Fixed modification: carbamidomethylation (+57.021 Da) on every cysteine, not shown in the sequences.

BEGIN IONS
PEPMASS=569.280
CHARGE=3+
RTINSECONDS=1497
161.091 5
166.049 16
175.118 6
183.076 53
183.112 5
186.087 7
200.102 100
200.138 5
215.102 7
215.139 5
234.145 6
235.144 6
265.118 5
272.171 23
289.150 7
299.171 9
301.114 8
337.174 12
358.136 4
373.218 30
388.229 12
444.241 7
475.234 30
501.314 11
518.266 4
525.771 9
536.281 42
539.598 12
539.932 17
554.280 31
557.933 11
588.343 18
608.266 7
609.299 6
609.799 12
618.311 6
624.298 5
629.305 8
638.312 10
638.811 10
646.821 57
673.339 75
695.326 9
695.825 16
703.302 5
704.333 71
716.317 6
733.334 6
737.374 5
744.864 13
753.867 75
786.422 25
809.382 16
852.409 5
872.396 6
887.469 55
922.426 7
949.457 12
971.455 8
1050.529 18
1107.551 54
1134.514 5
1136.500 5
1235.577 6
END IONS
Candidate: AQVDGQGYTIHYTPR
Match confidence: about even, 50%
Competing matches: AQVDGQGYTLHYTPR [about even, 50%]
Mass alone cannot separate the I and L versions.
Explained peaks for the first candidate: y1 (175.118); b2-NH3 (183.076); internal-GQ (186.087); b2 (200.102); internal-VD (215.102); internal-TI (215.139); internal-YT (265.118); y2 (272.171); b3 (299.171); internal-DGQ (301.114); y5^2 (337.174); internal-DGQG (358.136); y3 (373.218); y7^2 (444.241); y4-H2O (518.266); y8^2 (525.771); y4 (536.281); y9^2 (554.280); y10-H2O^2 (609.299); y10-NH3^2 (609.799); y10^2 (618.311); y11-NH3^2 (638.312); y11-NH3^2 M+1 (638.811); y11^2 (646.821); y5 (673.339); y12-H2O^2 (695.326); y12-NH3^2 (695.825); y12^2 (704.333); y13-H2O^2 (744.864); y13^2 (753.867); y6 (786.422); y14-NH3^2 (809.382); y7 (887.469); y8 (1050.529); y9 (1107.551)

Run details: organism=Saccharomyces cerevisiae. Conditions of this sample: strain: BY4741; material: isolated vacuoles; genotype: vps35 deletion; time: stationary phase. The peptides result from digestion with trypsin. The measurements used Orbitrap Eclipse as the mass spectrometer and HCD for fragmentation.